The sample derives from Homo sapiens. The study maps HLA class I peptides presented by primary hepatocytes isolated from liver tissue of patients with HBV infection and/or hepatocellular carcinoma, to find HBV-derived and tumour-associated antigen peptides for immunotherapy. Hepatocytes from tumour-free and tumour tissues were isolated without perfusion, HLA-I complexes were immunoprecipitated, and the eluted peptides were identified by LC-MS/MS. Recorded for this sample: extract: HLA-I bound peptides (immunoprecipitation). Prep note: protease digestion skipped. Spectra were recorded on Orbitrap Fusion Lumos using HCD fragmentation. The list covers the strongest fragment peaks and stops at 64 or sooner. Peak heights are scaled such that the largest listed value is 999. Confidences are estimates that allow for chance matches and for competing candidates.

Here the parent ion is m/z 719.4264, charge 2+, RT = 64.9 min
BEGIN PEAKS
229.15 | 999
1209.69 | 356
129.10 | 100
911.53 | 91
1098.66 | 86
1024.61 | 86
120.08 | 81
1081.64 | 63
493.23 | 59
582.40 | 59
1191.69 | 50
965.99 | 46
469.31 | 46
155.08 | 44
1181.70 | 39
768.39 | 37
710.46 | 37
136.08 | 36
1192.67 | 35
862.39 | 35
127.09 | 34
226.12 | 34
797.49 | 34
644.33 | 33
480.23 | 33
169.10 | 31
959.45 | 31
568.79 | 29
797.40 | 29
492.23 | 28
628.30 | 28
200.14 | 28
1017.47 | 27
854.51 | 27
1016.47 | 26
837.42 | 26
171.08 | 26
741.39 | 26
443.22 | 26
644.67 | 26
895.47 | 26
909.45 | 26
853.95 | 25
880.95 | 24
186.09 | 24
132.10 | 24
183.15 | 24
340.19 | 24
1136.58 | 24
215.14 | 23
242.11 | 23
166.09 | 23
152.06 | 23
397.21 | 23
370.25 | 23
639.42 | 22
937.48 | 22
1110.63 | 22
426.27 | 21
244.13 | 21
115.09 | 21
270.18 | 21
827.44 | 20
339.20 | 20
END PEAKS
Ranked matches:
1) AKVAVLGASGGIGQPL (prob. 99%)
Calculated monoisotopic mass: 1436.8351 Da; Precursor error: +2.2 ppm; Share of listed intensity explained: 62%; Bond coverage: 13 of 15; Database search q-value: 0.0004; Source protein: Malate dehydrogenase, mitochondrial (MDH2, P40926); Protein positions: 25-40; Organism: Homo sapiens; Observed mass: 1436.838 Da
Matched peaks: y1+ 132.10; internal GQ 186.09; b2+ 200.14; internal QP 226.12; y2+ 229.15; internal VAV 270.18; y3-H2O+ 339.20; y3-NH3+ 340.19; b4+ 370.25; y4-NH3+ 397.21; b5+ 469.31; b6+ 582.40; b7+ 639.42; b8+ 710.46; b9+ 797.49; b10+ 854.51; b11+ 911.53; b12+ 1024.61; b13+ 1081.64; a14+ 1181.70; b14-H2O+ 1191.69; b14-NH3+ 1192.67; b14+ 1209.69